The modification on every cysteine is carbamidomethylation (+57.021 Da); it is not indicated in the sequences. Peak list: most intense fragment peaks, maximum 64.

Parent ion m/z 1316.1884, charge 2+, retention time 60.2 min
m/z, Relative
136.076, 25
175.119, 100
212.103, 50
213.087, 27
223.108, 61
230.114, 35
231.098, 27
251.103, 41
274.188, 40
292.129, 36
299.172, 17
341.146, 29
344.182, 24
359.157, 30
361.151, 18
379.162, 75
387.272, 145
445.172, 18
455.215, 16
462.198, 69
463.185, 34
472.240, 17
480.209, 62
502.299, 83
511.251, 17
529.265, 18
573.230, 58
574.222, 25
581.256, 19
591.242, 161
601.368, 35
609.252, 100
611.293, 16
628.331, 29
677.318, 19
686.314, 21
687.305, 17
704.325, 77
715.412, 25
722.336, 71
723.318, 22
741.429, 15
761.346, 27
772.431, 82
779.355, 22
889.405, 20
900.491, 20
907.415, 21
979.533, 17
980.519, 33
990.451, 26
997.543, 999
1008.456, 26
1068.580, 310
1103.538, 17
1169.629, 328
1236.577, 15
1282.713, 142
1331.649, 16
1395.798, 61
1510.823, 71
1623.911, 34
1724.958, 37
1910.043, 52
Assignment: SYQTEIGQTLDLLTAPQGNVDLVR (confidence 0.99)
PTMs: none; Chemical formula: C114H187N31O40; Theoretical neutral mass: 2630.3552 Da; Precursor error: +2.7 ppm; Intensity explained: 93%; Neutral mass: 2630.362 Da; Stretches of unproven order: S1-Y2
Peak assignments: 175.119 y1, 274.188 y2, 387.272 y3, 502.299 y4, 601.368 y5, 715.412 y6, 772.431 y7, 900.491 y8, 997.543 y9, 1068.580 y10, 1169.629 y11, 1282.713 y12, 1395.798 y13, 1510.823 y14, 1623.911 y15, 1724.958 y16, 1910.043 y18, 251.103 b2, 379.162 b3, 480.209 b4, 609.252 b5, 722.336 b6, 779.355 b7, 907.415 b8, 1008.456 b9, 1236.577 b11, 979.533 y9-H2O, 980.519 y9-NH3, 361.151 b3-H2O, 462.198 b4-H2O, 463.185 b4-NH3, 591.242 b5-H2O, 704.325 b6-H2O, 761.346 b7-H2O, 889.405 b8-H2O, 990.451 b9-H2O, 1103.538 b10-H2O, 1331.649 b12-H2O, 223.108 a2, 581.256 a5, 212.103 internal QT-H2O, 213.087 internal TE-H2O, 230.114 internal QT, 231.098 internal TE, 292.129 internal YQ, 299.172 internal IGQ, 341.146 internal QTE-H2O, 344.182 internal TEI, 359.157 internal QTE, 472.240 internal QTEI, 136.076 imm. Y

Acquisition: Material from Homo sapiens was analysed. Fragment ions were generated by HCD.